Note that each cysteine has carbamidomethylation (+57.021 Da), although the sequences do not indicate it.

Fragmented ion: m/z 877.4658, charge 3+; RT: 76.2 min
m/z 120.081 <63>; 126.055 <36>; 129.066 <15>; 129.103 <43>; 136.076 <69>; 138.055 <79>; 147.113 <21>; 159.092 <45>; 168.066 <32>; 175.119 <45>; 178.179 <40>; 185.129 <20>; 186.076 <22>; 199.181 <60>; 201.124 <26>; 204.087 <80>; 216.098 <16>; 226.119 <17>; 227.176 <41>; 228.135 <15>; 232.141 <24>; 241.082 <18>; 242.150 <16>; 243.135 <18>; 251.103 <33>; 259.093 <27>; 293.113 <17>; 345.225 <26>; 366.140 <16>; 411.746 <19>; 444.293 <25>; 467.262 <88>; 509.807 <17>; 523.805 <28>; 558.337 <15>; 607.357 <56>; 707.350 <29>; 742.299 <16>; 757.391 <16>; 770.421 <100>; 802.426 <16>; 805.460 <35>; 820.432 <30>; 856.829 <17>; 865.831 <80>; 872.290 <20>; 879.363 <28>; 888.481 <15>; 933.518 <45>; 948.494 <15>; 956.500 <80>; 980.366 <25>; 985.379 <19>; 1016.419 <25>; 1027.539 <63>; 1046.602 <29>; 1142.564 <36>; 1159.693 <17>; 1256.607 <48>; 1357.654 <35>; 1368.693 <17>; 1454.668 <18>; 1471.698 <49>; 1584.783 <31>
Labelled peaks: 175.12 (y1), 232.14 (y2), 1584.78 (y15), 707.35 (b6), 820.43 (b7), 933.52 (b8), 1046.60 (b9), 802.43 (b7-H2O), 120.08 (imm(F)), 136.08 (imm(Y))
Putative peptide: M[Oxidation]DFLLALLLGSSLYLQAAAEFDGR
P(correct): 0.80
Runners-up: another sequence or form (0.20)
Observed mass: 2629.376 Da

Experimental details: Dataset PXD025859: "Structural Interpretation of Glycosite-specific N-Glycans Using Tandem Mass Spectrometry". Experimental condition: organism: Mus musculus; material: brain; treatment: hexosaminidase. Digestion: trypsin. Instrument used: Orbitrap Fusion Lumos. Fragmentation used: HCD.